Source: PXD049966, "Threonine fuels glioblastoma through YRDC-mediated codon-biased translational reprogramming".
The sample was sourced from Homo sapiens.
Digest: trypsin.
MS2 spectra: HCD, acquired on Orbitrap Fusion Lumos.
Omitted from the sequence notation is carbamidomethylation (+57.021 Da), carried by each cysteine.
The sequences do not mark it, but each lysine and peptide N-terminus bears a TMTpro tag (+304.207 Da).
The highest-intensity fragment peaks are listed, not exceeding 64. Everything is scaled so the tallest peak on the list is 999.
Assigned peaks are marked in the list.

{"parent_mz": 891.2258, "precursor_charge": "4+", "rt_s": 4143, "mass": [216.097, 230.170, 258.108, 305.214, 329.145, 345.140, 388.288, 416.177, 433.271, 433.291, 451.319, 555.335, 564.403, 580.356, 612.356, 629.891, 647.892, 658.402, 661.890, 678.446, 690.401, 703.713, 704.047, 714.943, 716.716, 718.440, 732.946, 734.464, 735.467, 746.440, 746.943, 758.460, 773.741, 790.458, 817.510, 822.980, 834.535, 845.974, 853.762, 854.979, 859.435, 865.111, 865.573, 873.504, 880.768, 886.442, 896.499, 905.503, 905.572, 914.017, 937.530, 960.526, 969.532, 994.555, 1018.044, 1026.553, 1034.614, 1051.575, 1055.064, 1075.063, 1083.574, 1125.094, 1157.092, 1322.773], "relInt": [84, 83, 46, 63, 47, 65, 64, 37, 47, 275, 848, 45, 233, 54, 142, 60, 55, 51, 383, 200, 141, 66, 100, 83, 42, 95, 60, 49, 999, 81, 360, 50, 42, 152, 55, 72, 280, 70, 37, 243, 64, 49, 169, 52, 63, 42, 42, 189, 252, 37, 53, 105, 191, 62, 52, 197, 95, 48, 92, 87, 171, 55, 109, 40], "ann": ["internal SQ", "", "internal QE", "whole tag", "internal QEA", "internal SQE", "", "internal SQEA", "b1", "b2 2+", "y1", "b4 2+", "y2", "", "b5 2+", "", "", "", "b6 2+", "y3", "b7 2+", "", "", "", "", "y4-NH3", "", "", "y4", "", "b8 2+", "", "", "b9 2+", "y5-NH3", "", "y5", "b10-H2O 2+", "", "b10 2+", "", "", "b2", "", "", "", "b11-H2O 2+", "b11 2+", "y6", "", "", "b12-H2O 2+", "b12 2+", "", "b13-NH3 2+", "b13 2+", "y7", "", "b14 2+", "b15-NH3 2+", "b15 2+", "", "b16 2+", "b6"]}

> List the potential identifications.
- QKPM(ox)NVGLSETQNGGM(ox)SQEAVGNIK: 0.99

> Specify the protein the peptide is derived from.
ATP-dependent RNA helicase DDX18 (DDX18, Q9NVP1), residues 58 to 82.

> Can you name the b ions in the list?
b1, b2, b4, b5, b6, b7, b8, b9, b10, b11, b12, b13, b14, b15 and b16.